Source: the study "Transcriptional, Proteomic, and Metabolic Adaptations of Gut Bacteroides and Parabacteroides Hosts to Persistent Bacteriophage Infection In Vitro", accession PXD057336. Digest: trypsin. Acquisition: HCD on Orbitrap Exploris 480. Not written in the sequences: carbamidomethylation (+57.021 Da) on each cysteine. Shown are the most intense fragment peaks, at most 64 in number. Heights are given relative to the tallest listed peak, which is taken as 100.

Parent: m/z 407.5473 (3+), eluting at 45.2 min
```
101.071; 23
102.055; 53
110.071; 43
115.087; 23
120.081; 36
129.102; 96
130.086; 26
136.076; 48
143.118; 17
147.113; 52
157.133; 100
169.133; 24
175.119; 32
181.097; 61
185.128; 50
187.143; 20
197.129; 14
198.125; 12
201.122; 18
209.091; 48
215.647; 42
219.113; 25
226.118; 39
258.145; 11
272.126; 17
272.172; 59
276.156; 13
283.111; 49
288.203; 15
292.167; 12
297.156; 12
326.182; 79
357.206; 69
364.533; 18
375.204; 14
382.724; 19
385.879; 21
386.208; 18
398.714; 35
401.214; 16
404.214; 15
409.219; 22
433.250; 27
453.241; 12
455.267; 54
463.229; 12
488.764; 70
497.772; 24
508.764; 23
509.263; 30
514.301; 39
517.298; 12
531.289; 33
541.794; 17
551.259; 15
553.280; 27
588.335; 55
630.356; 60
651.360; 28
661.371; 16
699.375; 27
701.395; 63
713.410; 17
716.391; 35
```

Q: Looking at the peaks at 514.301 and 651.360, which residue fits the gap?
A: The two peaks differ by 137.059; this matches histidine (H), residue mass 137.059.

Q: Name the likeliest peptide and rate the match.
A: EPETIHIEPR
Conf.: confident, 99%

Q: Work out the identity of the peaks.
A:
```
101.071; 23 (?)
102.055; 53 (a1)
110.071; 43 (H immonium)
115.087; 23 (?)
120.081; 36 (?)
129.102; 96 (?)
130.086; 26 (?)
136.076; 48 (?)
143.118; 17 (?)
147.113; 52 (?)
157.133; 100 (?)
169.133; 24 (?)
175.119; 32 (y1)
181.097; 61 (?)
185.128; 50 (?)
187.143; 20 (?)
197.129; 14 (?)
198.125; 12 (?)
201.122; 18 (?)
209.091; 48 (b2-18)
215.647; 42 (?)
219.113; 25 (?)
226.118; 39 (?)
258.145; 11 (?)
272.126; 17 (?)
272.172; 59 (y2)
276.156; 13 (?)
283.111; 49 (?)
288.203; 15 (?)
292.167; 12 (?)
297.156; 12 (?)
326.182; 79 (y5^2)
357.206; 69 (?)
364.533; 18 (y9^3)
375.204; 14 (?)
382.724; 19 (y6^2)
385.879; 21 (?)
386.208; 18 (?)
398.714; 35 (?)
401.214; 16 (y3)
404.214; 15 (?)
409.219; 22 (?)
433.250; 27 (y7^2)
453.241; 12 (?)
455.267; 54 (?)
463.229; 12 (?)
488.764; 70 (y8-18^2)
497.772; 24 (y8^2)
508.764; 23 (?)
509.263; 30 (?)
514.301; 39 (y4)
517.298; 12 (?)
531.289; 33 (?)
541.794; 17 (?)
551.259; 15 (?)
553.280; 27 (?)
588.335; 55 (?)
630.356; 60 (?)
651.360; 28 (y5)
661.371; 16 (?)
699.375; 27 (?)
701.395; 63 (?)
713.410; 17 (?)
716.391; 35 (?)
```